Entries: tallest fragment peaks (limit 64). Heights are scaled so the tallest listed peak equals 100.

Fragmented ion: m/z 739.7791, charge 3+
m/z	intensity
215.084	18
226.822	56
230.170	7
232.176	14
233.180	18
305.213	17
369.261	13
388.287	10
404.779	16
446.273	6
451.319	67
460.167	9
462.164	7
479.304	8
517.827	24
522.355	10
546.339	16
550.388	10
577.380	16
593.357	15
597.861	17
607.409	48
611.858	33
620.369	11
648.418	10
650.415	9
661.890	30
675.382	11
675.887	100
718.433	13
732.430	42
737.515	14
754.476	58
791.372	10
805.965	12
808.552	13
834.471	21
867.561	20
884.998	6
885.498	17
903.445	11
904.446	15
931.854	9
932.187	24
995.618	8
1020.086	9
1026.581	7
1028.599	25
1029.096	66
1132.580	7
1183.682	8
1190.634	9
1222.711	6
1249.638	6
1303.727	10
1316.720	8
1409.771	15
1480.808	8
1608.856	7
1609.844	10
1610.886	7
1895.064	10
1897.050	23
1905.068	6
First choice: [TMTpro]-K[TMTpro]APEGMQIFGVK[TMTpro] (confidence 0.99)
Molecular formula: C83[13C]21H172N18[15N]6O25S
Backbone bonds with an ion: 10 of 11
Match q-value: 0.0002
Ion assignments:
675.887  b7^2+
451.319  y1
754.476  y4
607.409  y3
732.430  b8^2+
611.858  b6^2+
517.827  b4^2+
834.471  b10^2+
867.561  y5
305.213  whole tag
404.779  b2^2+
546.339  b5^2+
1409.771  y10
737.515  b1
369.261  b1^2+
808.552  b2
805.965  b9^2+
550.388  y2
1480.808  y11
1183.682  y8
995.618  y6
1222.711  b6

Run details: The proteins underwent trypsin digestion. Measured on Orbitrap Fusion Lumos.